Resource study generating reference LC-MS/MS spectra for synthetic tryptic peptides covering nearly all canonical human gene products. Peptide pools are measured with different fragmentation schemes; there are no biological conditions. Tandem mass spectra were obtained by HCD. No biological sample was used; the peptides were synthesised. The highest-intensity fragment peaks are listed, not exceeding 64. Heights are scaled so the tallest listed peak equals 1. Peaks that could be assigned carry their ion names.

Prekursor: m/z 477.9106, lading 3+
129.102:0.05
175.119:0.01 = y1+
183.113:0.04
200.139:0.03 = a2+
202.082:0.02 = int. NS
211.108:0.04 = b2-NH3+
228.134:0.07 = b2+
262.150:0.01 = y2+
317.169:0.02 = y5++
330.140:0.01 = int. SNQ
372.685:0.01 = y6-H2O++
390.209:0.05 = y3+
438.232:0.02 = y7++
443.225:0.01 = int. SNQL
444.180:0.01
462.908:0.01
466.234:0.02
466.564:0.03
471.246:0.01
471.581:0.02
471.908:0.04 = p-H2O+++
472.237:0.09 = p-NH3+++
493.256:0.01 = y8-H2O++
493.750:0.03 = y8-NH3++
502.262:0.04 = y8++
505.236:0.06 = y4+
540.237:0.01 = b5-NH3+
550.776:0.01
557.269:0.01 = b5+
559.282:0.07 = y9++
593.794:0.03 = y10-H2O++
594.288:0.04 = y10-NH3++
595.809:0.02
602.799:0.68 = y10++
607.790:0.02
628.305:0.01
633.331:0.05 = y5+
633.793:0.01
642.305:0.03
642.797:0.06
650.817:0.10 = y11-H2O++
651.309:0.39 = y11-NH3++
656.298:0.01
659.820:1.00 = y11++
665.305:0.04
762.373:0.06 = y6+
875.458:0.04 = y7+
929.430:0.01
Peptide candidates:
  INSNQLEKDQSR 0.99
Elemental formula: C57H98N20O23
Theoretical neutral mass: 1430.7114 Da
Intensity explained: 88%
Bonds covered: 11 of 11
Observed mass: 1430.710 Da
Order not shown by the fragments: none